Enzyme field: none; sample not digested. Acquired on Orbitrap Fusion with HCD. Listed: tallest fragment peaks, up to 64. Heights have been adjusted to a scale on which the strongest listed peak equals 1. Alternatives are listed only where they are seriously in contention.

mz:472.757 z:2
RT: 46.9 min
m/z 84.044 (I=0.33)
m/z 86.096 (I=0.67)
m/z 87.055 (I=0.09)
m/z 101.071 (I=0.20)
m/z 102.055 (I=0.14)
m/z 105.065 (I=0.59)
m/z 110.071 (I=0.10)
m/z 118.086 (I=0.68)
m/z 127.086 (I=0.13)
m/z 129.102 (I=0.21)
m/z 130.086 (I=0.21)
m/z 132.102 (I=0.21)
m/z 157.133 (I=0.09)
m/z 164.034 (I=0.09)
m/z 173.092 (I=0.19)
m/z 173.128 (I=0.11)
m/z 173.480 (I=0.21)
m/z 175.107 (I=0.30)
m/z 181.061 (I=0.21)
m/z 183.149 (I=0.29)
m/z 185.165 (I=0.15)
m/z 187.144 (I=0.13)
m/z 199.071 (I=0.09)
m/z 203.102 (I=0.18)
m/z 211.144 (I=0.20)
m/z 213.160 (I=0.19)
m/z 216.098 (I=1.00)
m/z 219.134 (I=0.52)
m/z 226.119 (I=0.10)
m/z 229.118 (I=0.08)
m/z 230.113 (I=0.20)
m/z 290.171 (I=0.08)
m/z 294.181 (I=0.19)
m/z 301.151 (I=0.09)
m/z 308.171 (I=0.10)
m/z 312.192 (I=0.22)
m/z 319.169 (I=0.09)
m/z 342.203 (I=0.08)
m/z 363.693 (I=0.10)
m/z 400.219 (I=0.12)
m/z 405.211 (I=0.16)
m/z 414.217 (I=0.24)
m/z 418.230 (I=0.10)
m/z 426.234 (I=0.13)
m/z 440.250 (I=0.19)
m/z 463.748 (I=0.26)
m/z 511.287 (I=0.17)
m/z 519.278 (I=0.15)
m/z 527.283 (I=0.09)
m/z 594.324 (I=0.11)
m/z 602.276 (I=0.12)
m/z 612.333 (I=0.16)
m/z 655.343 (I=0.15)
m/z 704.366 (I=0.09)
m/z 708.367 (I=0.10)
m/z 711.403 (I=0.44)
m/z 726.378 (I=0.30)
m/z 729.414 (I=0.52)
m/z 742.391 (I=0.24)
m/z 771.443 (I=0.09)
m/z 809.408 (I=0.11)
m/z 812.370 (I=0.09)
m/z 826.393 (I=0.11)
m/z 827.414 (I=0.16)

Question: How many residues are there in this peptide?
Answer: Length: 9 residues.

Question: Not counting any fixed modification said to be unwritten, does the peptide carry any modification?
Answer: None.

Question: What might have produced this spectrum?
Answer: SQPLTQATV (confidence 0.99)

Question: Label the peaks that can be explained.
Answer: 84.044 is Imm-Q-NH3; 86.096 is Imm-L/I; 101.071 is Imm-Q; 118.086 is y1; 173.092 is internal-AT; 183.149 is internal-PL-CO; 199.071 is b2-NH3; 211.144 is internal-PL; 216.098 is b2; 219.134 is y2; 226.119 is internal-QP; 230.113 is internal-TQ; 290.171 is y3; 294.181 is internal-PLT-H2O; 301.151 is internal-TQA; 312.192 is internal-PLT; 400.219 is y4-H2O; 418.230 is y4; 426.234 is b4; 440.250 is internal-QPLT; 463.748 is precursor-H2O++; 511.287 is internal-PLTQA; 519.278 is y5; 527.283 is b5; 612.333 is internal-PLTQAT; 655.343 is b6; 708.367 is b7-H2O; 711.403 is y7-H2O; 726.378 is b7; 729.414 is y7; 809.408 is b8-H2O

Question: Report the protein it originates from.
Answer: Dolichyl-diphosphooligosaccharide--protein glycosyltransferase subunit 2 (RPN2, P04844), residues 297 to 305.